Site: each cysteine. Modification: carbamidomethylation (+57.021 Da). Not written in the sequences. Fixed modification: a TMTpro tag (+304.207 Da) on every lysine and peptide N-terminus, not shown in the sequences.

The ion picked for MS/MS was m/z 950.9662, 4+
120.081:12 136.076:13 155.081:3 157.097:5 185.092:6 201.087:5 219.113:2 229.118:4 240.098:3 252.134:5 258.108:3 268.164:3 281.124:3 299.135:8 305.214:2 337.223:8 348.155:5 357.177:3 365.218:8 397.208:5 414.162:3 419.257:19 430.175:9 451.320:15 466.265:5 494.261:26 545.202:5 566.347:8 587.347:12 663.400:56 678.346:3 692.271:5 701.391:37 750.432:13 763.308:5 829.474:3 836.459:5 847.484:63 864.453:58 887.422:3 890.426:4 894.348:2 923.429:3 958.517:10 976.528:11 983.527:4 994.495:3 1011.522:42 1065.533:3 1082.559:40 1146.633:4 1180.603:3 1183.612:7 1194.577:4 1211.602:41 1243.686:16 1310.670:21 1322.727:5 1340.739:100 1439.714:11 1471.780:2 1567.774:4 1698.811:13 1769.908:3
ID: NPANYFAEVEQMAFDPSNMPPGIEPSPDK
Confidence: almost certain, 99%
Theoretical neutral mass: 3799.8359 Da
Explained intensity: 94%
Backbone bonds with an ion: 22 of 28
Organism: Rattus norvegicus
Observed mass: 3799.836 Da
Order not shown by the fragments: P2-A3, A13-D15, P16-N18, G22-I23
Fragment ions:
imm(F) 120.08
imm(Y) 136.08
internal-PG 155.08
internal-PS-CO 157.10
internal-PS 185.09
internal-AE 201.09
internal-FA 219.11
internal-EV 229.12
internal-EQ-H2O 240.10
internal-PPG 252.13
internal-EQ 258.11
internal-PGI 268.16
internal-PSN-H2O 281.12
internal-PSN 299.14
cleaved tag 305.21
internal-FAE 348.16
internal-VEQ 357.18
internal-PPGI 365.22
internal-PGIE 397.21
internal-DPSN 414.16
b1 419.26
internal-PSNM 430.18
y1 451.32
internal-PPGIE 494.26
y2 566.35
b3 587.35
y3 663.40
b4 701.39
y4 750.43
y5-H2O 829.47
a5 836.46
y5 847.48
b5 864.45
y6-H2O 958.52
y6 976.53
a6 983.53
b6-NH3 994.50
b6 1011.52
b7-NH3 1065.53
b7 1082.56
y8 1146.63
a8 1183.61
b8-NH3 1194.58
b8 1211.60
y9 1243.69
b9 1310.67
y10-H2O 1322.73
y10 1340.74
b10 1439.71
y11 1471.78
b11 1567.77
b12 1698.81
y14 1769.91

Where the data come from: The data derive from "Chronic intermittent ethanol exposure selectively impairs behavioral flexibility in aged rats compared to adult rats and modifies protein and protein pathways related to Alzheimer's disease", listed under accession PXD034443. The biological material was derived from Rattus norvegicus. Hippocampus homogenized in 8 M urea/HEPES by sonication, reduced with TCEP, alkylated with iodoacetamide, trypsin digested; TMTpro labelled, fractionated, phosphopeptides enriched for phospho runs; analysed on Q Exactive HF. Sample conditions: material: hippocampus; time: young adult (8 weeks old at start); tmt mix: ethanol gavage and water gavage rats; fraction: 22. Enzyme used for proteolysis: trypsin. Instrument for these spectra: Q Exactive HF.